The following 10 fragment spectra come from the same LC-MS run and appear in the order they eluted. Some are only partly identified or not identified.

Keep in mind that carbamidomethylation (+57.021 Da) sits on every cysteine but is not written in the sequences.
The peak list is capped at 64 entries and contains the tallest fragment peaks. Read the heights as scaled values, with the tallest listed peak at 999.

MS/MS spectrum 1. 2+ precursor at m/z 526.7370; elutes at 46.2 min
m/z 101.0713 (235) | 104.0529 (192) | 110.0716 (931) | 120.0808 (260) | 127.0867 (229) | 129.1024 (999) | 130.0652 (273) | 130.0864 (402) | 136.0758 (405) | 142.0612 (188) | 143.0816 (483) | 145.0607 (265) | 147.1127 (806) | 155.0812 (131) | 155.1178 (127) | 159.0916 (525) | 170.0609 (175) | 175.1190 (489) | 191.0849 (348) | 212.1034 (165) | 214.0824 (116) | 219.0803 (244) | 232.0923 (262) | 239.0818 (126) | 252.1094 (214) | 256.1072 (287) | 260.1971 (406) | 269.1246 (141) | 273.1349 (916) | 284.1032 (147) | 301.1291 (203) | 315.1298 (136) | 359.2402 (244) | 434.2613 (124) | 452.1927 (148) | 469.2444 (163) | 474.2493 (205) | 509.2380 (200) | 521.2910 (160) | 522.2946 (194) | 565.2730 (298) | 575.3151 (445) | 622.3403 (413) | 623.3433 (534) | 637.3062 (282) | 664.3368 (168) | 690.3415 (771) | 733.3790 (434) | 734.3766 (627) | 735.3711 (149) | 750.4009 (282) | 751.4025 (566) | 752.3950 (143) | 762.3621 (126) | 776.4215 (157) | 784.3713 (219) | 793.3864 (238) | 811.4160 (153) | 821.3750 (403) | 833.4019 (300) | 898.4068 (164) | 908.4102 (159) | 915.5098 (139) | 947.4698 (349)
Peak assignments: no ion series assigned
Putative peptide: none found

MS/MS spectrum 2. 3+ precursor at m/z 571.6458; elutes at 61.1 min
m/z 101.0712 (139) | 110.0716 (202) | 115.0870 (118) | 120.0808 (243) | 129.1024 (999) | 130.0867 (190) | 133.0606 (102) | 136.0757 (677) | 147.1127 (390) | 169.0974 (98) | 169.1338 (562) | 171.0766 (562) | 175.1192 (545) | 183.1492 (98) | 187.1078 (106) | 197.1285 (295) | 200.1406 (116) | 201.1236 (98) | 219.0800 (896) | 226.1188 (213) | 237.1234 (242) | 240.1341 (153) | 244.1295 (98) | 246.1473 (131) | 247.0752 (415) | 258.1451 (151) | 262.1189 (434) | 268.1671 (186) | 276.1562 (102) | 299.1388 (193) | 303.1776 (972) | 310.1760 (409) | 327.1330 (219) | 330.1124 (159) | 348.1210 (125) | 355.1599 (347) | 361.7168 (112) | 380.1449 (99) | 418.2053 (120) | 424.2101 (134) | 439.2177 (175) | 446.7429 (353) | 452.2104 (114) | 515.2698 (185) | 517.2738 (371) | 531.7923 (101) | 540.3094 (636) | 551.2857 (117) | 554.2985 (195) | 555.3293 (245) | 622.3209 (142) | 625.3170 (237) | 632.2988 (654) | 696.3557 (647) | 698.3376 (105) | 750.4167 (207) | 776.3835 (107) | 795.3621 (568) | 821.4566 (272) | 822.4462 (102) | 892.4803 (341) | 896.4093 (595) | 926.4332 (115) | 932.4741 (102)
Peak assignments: no ion series assigned
Putative peptide: unidentified

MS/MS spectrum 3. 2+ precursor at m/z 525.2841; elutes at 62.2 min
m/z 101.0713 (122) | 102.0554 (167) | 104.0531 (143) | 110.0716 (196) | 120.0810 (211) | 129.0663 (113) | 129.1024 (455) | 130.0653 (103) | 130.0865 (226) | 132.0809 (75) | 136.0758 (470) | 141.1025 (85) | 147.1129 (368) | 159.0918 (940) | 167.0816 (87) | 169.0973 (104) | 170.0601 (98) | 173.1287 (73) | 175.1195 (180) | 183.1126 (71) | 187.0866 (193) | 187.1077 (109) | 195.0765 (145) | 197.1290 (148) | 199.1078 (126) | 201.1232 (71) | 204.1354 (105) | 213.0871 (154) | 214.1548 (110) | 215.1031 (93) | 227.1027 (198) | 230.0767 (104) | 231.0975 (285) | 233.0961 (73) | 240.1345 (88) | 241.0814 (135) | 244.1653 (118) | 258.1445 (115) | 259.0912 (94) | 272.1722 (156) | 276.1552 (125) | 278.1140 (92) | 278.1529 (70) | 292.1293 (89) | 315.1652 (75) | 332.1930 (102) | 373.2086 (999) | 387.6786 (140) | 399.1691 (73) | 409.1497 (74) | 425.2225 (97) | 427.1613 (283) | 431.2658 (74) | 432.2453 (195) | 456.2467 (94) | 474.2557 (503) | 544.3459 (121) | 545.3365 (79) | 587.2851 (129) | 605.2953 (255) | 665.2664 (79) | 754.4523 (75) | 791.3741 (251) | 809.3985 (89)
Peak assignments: [(147.1129, "y_1"), (204.1354, "y_2"), (332.1930, "y_3"), (431.2658, "y_4"), (544.3459, "y_5"), (215.1031, "b_2"), (129.1024, "y_1-18"), (130.0865, "y_1-17"), (315.1652, "y_3-17"), (187.1077, "a_2"), (101.0713, "immonium Q"), (136.0758, "immonium Y")]
Putative peptide: VDYQLVQGK (95%)
Chemical formula: C47H76N12O15
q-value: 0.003

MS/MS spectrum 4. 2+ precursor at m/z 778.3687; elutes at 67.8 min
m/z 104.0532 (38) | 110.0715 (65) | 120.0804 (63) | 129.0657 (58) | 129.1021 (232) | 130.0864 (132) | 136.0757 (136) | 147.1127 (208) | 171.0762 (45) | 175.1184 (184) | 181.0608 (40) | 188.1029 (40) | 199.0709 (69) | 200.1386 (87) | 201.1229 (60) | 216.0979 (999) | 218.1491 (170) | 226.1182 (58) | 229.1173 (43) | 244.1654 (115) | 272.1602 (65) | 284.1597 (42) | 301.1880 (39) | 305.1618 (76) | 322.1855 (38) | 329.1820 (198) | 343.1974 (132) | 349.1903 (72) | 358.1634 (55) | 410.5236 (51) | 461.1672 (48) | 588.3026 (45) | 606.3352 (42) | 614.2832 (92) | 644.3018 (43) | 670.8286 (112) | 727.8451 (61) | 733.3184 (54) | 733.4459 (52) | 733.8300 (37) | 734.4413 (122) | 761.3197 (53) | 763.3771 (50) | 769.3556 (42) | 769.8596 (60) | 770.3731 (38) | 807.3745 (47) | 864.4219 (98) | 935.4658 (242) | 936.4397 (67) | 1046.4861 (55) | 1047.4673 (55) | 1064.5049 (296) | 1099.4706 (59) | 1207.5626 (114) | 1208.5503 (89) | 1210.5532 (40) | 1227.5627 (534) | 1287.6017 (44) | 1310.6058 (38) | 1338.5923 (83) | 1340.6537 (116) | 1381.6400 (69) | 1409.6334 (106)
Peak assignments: [(147.1127, "y_1"), (218.1491, "y_2"), (349.1903, "y_3"), (864.4219, "y_7"), (1227.5627, "y_10"), (614.2832, "y_10^2+"), (1340.6537, "y_11"), (670.8286, "y_11^2+"), (727.8451, "y_12^2+"), (216.0979, "b_2"), (329.1820, "b_3"), (935.4658, "b_8"), (1064.5049, "b_9"), (1207.5626, "b_10"), (1338.5923, "b_11"), (1409.6334, "b_12"), (129.1021, "y_1-18"), (130.0864, "y_1-17"), (200.1386, "y_2-18"), (201.1229, "y_2-17"), (1210.5532, "y_10-17"), (199.0709, "b_2-17"), (1046.4861, "b_9-18"), (1047.4673, "b_9-17"), (188.1029, "a_2"), (301.1880, "a_3"), (1310.6058, "a_11"), (1381.6400, "a_12"), (769.3556, "p-18^2+"), (769.8596, "p-17^2+"), (104.0532, "immonium M"), (136.0757, "immonium Y")]
Putative peptide: TNIYEASREE(+14.02)MAK (30%); TNIYEASRE(+14.02)EMAK (30%); TNIYEASR(+14.02)EEMAK (20%)
The doubt is over which residue is modified.

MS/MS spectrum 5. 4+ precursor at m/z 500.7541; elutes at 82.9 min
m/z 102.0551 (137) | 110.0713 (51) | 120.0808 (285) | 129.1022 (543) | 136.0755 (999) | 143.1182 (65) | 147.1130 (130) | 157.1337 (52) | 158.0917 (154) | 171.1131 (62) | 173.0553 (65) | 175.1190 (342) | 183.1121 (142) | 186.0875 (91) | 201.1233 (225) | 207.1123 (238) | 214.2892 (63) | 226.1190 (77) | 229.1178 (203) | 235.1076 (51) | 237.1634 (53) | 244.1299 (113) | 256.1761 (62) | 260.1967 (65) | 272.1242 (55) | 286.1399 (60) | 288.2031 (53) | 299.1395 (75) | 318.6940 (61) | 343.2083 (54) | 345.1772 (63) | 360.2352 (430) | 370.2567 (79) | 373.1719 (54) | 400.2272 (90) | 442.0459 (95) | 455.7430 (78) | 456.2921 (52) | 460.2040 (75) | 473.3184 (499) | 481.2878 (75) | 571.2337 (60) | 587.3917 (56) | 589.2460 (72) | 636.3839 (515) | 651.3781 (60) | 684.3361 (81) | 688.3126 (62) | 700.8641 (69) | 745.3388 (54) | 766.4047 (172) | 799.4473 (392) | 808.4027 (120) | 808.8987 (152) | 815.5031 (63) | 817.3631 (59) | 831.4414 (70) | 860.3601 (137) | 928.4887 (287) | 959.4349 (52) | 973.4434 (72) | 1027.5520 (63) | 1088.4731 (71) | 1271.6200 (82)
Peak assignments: [(175.1190, "y_1"), (360.2352, "y_3"), (473.3184, "y_4"), (237.1634, "y_4^2+"), (636.3839, "y_5"), (318.6940, "y_5^2+"), (1027.5520, "y_8"), (1271.6200, "y_10"), (808.4027, "y_13^2+"), (229.1178, "b_2"), (286.1399, "b_3"), (973.4434, "b_9"), (158.0917, "y_1-17"), (343.2083, "y_3-17"), (456.2921, "y_4-17"), (201.1233, "a_2"), (143.1182, "LG-28 internal"), (171.1131, "LG internal"), (173.0553, "DG internal"), (244.1299, "DK internal"), (272.1242, "DGV internal"), (345.1772, "TDK internal"), (373.1719, "KDE internal"), (460.2040, "TDKD internal"), (102.0551, "immonium E"), (120.0808, "immonium F"), (136.0755, "immonium Y"), (808.8987, "y_13^2+ iso1")]
Putative peptide: IDGVTDKDETE(+14.02)FYLGKR (75%); IDGVTDKD(+14.02)ETEFYLGKR (5%)
The doubt is over which residue is modified.

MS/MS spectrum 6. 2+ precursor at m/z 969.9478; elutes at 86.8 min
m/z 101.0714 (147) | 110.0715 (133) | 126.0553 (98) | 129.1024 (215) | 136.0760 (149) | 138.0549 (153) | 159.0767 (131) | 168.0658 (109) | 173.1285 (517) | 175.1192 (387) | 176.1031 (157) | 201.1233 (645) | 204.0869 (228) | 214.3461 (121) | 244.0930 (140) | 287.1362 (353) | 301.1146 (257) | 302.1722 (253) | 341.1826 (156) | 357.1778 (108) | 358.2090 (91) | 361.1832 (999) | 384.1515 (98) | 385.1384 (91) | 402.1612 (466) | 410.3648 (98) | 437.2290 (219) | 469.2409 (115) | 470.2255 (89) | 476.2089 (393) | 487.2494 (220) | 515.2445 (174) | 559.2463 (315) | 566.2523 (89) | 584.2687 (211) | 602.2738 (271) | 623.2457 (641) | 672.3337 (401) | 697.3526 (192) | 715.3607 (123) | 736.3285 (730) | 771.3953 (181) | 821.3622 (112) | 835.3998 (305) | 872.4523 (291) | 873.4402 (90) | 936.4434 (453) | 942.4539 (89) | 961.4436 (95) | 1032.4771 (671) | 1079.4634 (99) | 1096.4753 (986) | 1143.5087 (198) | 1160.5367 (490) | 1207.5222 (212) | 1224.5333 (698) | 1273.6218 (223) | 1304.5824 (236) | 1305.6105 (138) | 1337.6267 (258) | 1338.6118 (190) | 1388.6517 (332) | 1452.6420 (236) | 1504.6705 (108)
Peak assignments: [(175.1192, "y_1"), (361.1832, "y_3"), (736.3285, "y_6"), (835.3998, "y_7"), (936.4434, "y_8"), (1096.4753, "y_9"), (1224.5333, "y_10"), (1337.6267, "y_11"), (1452.6420, "y_12"), (201.1233, "b_2"), (302.1722, "b_3"), (487.2494, "b_5"), (602.2738, "b_6"), (715.3607, "b_7"), (287.1362, "y_2-17"), (341.1826, "b_4-18"), (469.2409, "b_5-18"), (470.2255, "b_5-17"), (584.2687, "b_6-18"), (697.3526, "b_7-18"), (173.1285, "a_2"), (961.4436, "p-17^2+"), (159.0767, "TG internal"), (244.0930, "QD internal"), (301.1146, "GQD internal"), (357.1778, "QDL internal"), (402.1612, "TGQD internal"), (101.0714, "immonium Q")]
Putative peptide: SLTGQDLQCTVTME(+14.02)GER (85%)
Chemical formula: C77H131N23O31S2
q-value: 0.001

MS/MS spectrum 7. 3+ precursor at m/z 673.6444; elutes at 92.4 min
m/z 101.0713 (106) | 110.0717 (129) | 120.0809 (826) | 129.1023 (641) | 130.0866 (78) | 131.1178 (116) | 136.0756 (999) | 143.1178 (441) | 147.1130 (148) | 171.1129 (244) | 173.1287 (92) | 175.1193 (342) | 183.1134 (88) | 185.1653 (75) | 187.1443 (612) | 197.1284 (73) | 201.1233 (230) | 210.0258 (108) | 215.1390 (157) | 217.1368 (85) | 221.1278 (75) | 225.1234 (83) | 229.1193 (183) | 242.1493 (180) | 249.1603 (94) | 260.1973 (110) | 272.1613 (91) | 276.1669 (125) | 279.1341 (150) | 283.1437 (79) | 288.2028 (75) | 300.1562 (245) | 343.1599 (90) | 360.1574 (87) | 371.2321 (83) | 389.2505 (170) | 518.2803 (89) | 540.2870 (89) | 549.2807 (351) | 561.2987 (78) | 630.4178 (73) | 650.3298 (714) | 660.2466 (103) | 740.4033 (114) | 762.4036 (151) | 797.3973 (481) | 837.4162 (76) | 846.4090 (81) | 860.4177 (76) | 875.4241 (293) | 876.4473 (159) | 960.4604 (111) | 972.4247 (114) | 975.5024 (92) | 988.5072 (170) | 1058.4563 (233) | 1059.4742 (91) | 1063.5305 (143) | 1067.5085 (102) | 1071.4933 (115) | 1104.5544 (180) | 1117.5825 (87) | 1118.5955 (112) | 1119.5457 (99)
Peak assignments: [(175.1193, "y_1"), (276.1669, "y_2"), (389.2505, "y_3"), (549.2807, "y_4"), (650.3298, "y_5"), (797.3973, "y_6"), (960.4604, "y_7"), (171.1129, "b_2"), (300.1562, "b_3"), (1058.4563, "b_10"), (143.1178, "a_2"), (272.1613, "a_3"), (187.1443, "IT-28 internal"), (197.1284, "IT-18 internal"), (201.1233, "EV-28 internal"), (215.1390, "IT internal"), (229.1193, "EV internal"), (120.0809, "immonium F"), (136.0756, "immonium Y")]
Putative peptide: GLEVKDGEDDYFTCITR selected as M+1 (99%)
Chemical formula: C86H132N22O32S
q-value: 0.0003

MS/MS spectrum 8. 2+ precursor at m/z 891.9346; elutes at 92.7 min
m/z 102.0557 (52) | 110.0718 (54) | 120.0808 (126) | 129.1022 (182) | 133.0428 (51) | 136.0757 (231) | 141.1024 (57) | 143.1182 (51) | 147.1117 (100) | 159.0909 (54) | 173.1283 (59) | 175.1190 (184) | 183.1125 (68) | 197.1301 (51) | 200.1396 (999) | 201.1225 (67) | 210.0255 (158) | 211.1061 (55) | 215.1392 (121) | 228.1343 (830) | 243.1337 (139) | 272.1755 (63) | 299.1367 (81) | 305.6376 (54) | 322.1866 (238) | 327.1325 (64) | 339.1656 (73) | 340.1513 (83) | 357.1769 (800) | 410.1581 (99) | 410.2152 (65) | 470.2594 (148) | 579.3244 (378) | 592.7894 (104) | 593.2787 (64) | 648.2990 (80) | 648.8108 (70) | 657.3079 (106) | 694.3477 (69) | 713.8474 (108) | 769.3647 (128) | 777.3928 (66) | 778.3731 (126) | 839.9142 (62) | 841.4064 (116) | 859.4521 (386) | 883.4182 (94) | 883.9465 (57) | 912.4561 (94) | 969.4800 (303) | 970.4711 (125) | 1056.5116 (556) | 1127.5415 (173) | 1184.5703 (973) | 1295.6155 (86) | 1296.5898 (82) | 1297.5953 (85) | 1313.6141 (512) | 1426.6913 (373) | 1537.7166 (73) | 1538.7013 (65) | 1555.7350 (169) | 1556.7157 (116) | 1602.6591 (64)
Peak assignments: [(175.1190, "y_1"), (322.1866, "y_2"), (579.3244, "y_4"), (694.3477, "y_5"), (912.4561, "y_7"), (969.4800, "y_8"), (1056.5116, "y_9"), (1127.5415, "y_10"), (1184.5703, "y_11"), (592.7894, "y_11^2+"), (1313.6141, "y_12"), (657.3079, "y_12^2+"), (1426.6913, "y_13"), (713.8474, "y_13^2+"), (1555.7350, "y_14"), (778.3731, "y_14^2+"), (228.1343, "b_2"), (357.1769, "b_3"), (470.2594, "b_4"), (1295.6155, "y_12-18"), (1296.5898, "y_12-17"), (648.2990, "y_12-18^2+"), (1537.7166, "y_14-18"), (1538.7013, "y_14-17"), (769.3647, "y_14-18^2+"), (211.1061, "b_2-17"), (339.1656, "b_3-18"), (340.1513, "b_3-17"), (200.1396, "a_2"), (883.4182, "p-17^2+"), (215.1392, "IQ(+0.98)-28 internal"), (243.1337, "IQ(+0.98) internal"), (102.0557, "immonium E"), (120.0808, "immonium F"), (1297.5953, "y_12-17 iso1")]
Putative peptide: NIQ(+0.98)IEGASGAFDKEFR (99%)
Chemical formula: C78H119N21O27
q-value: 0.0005

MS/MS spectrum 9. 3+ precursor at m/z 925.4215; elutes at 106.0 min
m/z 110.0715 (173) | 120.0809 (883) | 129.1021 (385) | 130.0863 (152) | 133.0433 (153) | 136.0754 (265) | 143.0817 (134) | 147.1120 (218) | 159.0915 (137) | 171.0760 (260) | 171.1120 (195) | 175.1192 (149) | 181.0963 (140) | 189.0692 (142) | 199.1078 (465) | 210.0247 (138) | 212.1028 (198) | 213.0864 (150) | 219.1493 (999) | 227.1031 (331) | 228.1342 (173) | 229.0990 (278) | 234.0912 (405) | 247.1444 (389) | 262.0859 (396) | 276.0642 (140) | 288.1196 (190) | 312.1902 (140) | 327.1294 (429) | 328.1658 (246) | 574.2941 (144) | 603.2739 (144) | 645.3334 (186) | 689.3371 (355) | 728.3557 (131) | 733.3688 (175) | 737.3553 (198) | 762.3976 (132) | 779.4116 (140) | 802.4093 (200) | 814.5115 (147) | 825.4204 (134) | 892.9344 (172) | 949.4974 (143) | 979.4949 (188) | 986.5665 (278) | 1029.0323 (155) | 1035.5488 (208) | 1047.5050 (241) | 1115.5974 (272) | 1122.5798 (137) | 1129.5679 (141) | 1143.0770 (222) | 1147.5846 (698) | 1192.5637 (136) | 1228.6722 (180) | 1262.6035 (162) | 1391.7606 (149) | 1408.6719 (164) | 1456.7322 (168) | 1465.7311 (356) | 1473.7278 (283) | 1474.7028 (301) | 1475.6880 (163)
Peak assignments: [(147.1120, "y_1"), (689.3371, "y_5"), (802.4093, "y_6"), (949.4974, "y_7"), (1147.5846, "y_9"), (574.2941, "y_9^2+"), (1262.6035, "y_10"), (1473.7278, "y_12"), (737.3553, "y_12^2+"), (247.1444, "b_2"), (129.1021, "y_1-18"), (130.0863, "y_1-17"), (1129.5679, "y_9-18"), (728.3557, "y_12-18^2+"), (219.1493, "a_2"), (288.1196, "TDA internal"), (327.1294, "PND internal"), (110.0715, "immonium H"), (120.0809, "immonium F"), (133.0433, "immonium C(cam)"), (136.0754, "immonium Y")]
Putative peptide: VFTDATYDCLNPNDPTFINQYHK selected as M+1 (75%); VFTDATYDCLN(+0.98)PNDPTFINQYHK (15%)
A deamidated peptide is hard to tell from a heavier isotope of the unmodified one.

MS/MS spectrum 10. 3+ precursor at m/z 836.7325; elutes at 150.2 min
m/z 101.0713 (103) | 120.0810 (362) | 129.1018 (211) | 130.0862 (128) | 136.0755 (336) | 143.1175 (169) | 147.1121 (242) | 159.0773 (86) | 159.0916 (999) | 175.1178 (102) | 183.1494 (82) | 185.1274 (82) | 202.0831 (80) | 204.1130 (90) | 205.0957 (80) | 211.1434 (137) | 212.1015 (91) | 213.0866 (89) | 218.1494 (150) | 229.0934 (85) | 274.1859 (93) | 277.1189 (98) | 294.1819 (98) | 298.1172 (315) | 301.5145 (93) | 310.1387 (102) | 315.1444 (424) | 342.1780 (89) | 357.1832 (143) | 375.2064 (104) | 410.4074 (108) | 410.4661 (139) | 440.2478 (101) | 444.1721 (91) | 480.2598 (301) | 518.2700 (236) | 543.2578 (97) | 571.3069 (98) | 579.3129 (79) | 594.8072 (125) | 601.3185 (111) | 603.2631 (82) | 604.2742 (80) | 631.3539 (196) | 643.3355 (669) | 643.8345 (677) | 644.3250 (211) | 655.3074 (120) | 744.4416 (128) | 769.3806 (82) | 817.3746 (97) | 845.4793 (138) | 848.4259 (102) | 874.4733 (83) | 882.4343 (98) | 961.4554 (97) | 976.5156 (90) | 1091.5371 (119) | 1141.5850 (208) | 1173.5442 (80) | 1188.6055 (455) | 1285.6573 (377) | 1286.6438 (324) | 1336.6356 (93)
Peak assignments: no ion series assigned
Putative peptide: unassigned

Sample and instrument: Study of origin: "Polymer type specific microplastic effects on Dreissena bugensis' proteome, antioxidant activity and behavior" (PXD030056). The sample material stems from Dreissena rostriformis bugensis. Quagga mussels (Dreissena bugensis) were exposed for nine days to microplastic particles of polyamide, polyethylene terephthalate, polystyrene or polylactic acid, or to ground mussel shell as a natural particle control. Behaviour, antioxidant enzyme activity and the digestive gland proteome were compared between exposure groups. The sample: material: digestive gland. Digested with trypsin. Recorded on Q Exactive HF-X.